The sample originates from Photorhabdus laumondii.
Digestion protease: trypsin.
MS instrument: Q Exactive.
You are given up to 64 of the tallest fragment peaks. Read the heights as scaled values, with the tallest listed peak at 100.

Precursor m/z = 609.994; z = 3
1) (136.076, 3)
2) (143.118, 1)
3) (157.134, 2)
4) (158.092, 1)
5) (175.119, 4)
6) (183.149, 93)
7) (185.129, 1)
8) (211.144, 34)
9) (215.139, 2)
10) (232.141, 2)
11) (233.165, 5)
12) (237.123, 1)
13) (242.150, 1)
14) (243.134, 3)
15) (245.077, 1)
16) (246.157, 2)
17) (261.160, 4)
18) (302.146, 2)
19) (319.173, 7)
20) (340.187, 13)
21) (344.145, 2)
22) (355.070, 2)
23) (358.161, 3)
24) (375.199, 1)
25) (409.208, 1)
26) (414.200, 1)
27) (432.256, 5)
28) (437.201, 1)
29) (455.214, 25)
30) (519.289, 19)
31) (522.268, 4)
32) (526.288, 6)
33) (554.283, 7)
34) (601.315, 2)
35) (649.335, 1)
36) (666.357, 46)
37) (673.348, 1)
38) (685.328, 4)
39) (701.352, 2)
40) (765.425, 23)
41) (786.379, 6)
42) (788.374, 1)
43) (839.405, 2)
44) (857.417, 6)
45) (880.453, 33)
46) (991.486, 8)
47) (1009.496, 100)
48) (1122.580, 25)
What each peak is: {"136.08": "Imm-Y", "158.09": "y1-NH3", "175.12": "y1", "233.17": "a2", "246.16": "y2", "261.16": "b2", "375.20": "y3", "522.27": "y4", "685.33": "y5", "786.38": "y6", "839.41": "y7-H2O", "857.42": "y7"}
Proposed peptide: FLIAGIGDALATYFEAR
Posterior probability: 90%
Also possible: n/a
Elemental formula: C86H130N20O24 | Calculated mass: 1826.9567 Da | Matched intensity: 8% | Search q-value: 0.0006 | Source protein: Glycerol dehydrogenase (GPY51_23010, A0A6L9JRX2) | Protein positions: 164-180 | Neutral mass: 1826.960 Da